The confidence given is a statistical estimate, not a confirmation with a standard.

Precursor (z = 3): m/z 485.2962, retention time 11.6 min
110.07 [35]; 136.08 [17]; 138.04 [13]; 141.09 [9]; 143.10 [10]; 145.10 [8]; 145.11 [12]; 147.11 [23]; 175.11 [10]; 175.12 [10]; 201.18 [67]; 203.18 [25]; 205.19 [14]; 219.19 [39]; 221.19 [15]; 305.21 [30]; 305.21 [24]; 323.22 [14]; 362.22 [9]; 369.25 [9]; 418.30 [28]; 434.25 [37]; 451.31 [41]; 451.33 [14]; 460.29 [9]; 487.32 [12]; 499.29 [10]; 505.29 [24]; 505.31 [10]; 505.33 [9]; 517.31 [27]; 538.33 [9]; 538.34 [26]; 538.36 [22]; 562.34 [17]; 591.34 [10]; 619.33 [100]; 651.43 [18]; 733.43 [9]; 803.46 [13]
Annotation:
619.33,b3
451.31,y1
434.25,b1
538.34,y2
305.21,intact tag
505.29,b2
651.43,y3
803.46,b5
591.34,a3
Possible sequences:
#1 [iTRAQ8plex]-EANIALSK[iTRAQ8plex] (confidence 98%)
Modified residues: an iTRAQ 8-plex tag on the N-terminus and an iTRAQ 8-plex tag on K8 | Chemical formula: C50[13C]14H112N16[15N]2O19 | Theoretical neutral mass: 1452.8762 Da | Precursor mass error: -6.4 ppm | Matched intensity: 35% | Backbone bonds with an ion: 6 of 7 | Neutral mass: 1452.867 Da | Residues the ladder does not order: I4-A5

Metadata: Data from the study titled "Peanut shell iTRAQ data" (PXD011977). Organism of origin: Arachis hypogaea. Experimental condition: run type: fraction series; material: shell; extract: high-pH reversed-phase peptide fraction; itraq channels: mixed treatment conditions. Protein digestion was performed with trypsin. Which instrument? TripleTOF 5600.